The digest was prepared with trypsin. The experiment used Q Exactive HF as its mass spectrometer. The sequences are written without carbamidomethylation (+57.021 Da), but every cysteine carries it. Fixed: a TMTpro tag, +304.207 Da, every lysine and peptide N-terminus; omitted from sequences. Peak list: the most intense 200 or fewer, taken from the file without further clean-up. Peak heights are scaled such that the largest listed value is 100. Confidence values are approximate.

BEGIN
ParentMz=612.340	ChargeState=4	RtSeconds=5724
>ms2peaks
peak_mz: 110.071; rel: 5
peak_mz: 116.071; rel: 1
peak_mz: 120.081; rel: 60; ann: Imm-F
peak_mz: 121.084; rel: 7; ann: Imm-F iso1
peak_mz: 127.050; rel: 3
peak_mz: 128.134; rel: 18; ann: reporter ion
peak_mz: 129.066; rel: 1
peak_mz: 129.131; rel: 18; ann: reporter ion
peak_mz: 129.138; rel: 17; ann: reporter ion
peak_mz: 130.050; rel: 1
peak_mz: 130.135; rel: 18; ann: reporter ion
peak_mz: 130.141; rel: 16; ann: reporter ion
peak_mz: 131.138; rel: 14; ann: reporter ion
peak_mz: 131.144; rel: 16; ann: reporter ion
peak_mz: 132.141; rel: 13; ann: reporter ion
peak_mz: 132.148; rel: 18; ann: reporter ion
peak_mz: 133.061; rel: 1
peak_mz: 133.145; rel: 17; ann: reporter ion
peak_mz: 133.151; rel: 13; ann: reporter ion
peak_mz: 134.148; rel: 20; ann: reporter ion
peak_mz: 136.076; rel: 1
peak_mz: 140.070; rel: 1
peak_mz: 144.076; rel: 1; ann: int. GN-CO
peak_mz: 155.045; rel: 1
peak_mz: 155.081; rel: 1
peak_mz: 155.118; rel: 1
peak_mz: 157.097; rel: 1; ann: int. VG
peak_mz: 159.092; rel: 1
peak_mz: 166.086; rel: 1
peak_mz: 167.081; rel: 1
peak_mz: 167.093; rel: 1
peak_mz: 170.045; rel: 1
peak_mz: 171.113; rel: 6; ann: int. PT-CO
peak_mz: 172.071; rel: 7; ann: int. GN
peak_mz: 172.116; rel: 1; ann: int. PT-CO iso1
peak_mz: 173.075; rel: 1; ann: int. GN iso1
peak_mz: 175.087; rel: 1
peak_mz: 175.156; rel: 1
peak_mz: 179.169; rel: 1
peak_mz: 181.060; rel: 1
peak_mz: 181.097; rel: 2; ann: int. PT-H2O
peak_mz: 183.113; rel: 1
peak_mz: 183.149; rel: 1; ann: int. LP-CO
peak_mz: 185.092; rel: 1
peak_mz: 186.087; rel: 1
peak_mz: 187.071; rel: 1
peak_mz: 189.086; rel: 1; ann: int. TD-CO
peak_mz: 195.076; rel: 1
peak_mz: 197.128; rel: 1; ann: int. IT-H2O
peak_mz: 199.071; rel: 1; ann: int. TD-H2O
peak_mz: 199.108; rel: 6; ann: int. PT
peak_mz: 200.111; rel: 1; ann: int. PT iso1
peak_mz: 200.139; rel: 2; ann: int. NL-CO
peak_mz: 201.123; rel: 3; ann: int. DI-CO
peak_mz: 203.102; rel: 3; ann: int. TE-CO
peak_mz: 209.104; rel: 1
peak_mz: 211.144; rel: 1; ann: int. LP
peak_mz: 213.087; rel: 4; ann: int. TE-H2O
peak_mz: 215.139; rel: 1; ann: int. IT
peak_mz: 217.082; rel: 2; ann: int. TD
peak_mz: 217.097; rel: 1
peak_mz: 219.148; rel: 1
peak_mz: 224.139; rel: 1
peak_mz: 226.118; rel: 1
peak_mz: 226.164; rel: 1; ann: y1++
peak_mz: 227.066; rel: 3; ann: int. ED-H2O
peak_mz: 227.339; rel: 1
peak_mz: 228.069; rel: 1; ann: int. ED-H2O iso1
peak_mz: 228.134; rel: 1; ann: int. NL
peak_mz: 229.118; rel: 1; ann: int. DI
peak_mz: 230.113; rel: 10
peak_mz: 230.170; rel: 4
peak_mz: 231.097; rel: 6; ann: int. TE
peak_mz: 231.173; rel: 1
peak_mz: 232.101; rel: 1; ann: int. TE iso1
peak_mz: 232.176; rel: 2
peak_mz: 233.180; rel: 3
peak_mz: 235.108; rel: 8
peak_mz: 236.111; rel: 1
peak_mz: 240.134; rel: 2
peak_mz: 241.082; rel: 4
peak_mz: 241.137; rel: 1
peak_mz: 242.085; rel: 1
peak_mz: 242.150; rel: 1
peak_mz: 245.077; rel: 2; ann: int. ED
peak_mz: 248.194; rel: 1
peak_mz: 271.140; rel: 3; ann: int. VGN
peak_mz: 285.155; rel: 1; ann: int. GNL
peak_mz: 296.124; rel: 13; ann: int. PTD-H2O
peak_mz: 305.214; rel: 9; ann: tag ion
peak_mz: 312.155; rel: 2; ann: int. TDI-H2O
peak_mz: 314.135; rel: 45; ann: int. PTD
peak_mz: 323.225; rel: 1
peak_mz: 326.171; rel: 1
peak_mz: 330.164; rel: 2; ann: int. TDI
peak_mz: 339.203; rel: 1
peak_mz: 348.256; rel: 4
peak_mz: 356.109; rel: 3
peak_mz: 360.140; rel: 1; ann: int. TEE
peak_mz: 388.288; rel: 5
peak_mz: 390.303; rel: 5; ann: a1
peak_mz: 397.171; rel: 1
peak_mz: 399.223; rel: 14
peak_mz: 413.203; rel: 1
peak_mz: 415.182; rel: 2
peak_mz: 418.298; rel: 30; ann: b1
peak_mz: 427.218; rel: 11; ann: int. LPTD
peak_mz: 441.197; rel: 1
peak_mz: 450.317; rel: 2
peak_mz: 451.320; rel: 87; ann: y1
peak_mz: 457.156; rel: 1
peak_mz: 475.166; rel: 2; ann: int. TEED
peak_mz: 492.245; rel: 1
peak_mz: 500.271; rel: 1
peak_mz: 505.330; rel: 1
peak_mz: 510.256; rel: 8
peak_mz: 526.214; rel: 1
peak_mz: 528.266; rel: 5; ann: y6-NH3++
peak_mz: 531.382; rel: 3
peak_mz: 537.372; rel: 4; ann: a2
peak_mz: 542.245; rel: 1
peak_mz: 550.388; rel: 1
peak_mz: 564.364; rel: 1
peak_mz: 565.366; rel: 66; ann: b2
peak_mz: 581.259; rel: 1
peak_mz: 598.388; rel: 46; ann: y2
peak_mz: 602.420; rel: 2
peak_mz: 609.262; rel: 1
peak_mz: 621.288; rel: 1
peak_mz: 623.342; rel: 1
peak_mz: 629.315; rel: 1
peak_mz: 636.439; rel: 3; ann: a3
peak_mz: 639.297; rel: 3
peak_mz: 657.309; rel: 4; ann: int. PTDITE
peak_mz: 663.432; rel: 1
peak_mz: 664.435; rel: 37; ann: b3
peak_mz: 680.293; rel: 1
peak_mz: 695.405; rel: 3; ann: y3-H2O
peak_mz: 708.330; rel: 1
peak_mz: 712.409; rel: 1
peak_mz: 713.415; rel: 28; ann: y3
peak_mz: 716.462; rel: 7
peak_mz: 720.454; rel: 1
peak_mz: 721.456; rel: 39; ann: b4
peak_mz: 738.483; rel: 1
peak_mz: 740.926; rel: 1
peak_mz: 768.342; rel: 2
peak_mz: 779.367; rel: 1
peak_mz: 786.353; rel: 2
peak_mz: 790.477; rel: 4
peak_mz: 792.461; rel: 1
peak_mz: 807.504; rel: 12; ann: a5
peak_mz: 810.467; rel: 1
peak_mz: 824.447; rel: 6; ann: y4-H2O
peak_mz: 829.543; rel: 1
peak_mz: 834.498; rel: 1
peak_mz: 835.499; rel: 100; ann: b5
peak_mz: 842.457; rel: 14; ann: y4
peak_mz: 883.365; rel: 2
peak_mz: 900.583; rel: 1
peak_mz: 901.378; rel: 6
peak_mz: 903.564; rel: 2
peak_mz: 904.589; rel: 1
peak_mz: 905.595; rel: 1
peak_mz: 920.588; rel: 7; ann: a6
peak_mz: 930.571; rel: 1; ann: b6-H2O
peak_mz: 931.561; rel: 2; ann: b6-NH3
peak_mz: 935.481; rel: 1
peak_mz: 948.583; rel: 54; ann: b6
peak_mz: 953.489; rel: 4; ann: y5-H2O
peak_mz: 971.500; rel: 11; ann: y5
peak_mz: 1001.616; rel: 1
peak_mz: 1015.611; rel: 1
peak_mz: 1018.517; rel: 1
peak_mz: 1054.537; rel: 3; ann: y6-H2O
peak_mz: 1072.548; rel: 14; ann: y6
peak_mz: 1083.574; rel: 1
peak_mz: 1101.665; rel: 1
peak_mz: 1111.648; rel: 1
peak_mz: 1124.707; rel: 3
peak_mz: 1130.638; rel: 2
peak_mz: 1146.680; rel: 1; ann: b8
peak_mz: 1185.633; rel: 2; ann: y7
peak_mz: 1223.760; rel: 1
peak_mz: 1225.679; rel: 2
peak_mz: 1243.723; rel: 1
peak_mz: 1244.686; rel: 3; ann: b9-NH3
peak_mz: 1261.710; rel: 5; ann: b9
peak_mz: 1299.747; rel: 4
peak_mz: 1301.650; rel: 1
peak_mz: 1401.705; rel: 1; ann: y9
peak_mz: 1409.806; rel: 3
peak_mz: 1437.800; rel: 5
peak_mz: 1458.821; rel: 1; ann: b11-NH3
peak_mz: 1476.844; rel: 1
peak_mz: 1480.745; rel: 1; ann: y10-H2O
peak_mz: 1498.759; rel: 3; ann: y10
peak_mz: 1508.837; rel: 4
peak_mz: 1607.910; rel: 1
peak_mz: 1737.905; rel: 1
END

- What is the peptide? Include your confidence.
  1. LFVGNLPTDITEEDFK | 0.99

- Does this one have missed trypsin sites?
  No missed cleavages.